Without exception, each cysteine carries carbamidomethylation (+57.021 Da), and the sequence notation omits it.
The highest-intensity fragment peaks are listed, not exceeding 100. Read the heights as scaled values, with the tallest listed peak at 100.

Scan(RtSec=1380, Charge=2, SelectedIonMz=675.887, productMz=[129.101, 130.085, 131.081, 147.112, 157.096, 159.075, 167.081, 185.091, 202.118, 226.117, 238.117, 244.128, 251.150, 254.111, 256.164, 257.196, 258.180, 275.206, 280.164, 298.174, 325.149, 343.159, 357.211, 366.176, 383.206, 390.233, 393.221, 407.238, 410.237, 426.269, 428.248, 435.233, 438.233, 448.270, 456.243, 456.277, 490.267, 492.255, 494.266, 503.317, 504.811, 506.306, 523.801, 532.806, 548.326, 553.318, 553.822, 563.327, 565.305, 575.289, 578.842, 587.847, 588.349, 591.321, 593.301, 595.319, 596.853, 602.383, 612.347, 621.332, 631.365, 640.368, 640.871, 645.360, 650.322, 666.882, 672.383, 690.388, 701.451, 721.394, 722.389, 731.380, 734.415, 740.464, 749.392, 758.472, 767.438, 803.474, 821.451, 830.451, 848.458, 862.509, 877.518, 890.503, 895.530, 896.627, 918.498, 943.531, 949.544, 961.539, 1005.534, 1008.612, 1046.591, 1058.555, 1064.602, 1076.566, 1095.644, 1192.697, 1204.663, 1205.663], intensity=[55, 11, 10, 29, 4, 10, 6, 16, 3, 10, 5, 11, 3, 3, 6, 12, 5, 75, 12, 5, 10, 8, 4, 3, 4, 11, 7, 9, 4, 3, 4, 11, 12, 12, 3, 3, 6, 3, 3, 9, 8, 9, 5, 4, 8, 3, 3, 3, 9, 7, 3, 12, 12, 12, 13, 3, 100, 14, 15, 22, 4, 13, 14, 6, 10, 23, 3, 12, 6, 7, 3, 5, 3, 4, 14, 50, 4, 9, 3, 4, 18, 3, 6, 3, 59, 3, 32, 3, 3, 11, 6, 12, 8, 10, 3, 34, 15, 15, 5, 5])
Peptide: ASPSLHGVVLDKK
ID confidence: 99%
Theoretical neutral mass: 1349.7667 Da
Intensity explained: 82%
From protein: DNA-directed RNA polymerase subunit beta (rpoB, A5FIJ3)
Organism: Flavobacterium johnsoniae
Stretches of unproven order: none
Interpreted peaks: 596.85 y11^2 | 275.21 y2 | 895.53 y8 | 129.10 y1-H2O | 758.47 y7 | 1076.57 b11 | 147.11 y1 | 666.88 precursor-H2O^2 | 848.46 b9 | 185.09 internal-SP | 1192.70 y11 | 1095.64 y10 | 749.39 b8 | 640.87 y12^2 M+1 | 602.38 y5 | 640.37 y12^2 | 593.30 b6 | 438.23 b5-H2O | 1008.61 y9 | 588.35 y11-H2O^2 M+1 | 591.32 internal-PSLHGV | 280.16 internal-PSL-H2O | 448.27 y8^2 | 257.20 y2-H2O | 587.85 y11-H2O^2 | 435.23 internal-PSLH | 390.23 y3 | 961.54 b10 | 130.09 y1-NH3 | 244.13 internal-DK | 325.15 b4-H2O | 131.08 a2 | 650.32 b7 | 159.08 b2 | 1058.56 b11-H2O | 565.31 a6 | 503.32 y4 | 407.24 internal-LHGV | 548.33 y10^2 | 343.16 b4 | 504.81 y9^2 | 575.29 b6-H2O | 393.22 internal-HGVV | 721.39 a8 | 877.52 y8-H2O | 701.45 y6 | 167.08 internal-SP-H2O | 256.16 internal-GVV | 298.17 internal-PSL | 1205.66 b12 M+1 | 258.18 y2-NH3 | 238.12 b3-H2O | 731.38 b8-H2O | 1204.66 b12 | 428.25 a5 | 830.45 b9-H2O | 157.10 internal-GV | 631.37 y12-H2O^2 | 357.21 internal-LDK | 740.46 y7-H2O | 456.24 b5 | 492.26 internal-PSLHG | 251.15 internal-LH | 943.53 b10-H2O | 456.28 internal-VLDK

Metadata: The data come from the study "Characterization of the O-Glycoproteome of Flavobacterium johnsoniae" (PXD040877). The biological source of the sample is Flavobacterium johnsoniae UW101. Sample details: strain: UW101; material: soluble fraction; extract: SDS-PAGE gel bands, trypsin digest. The peptides come from proteins digested with trypsin. The mass spectrometer used for acquisition was Orbitrap Fusion Lumos.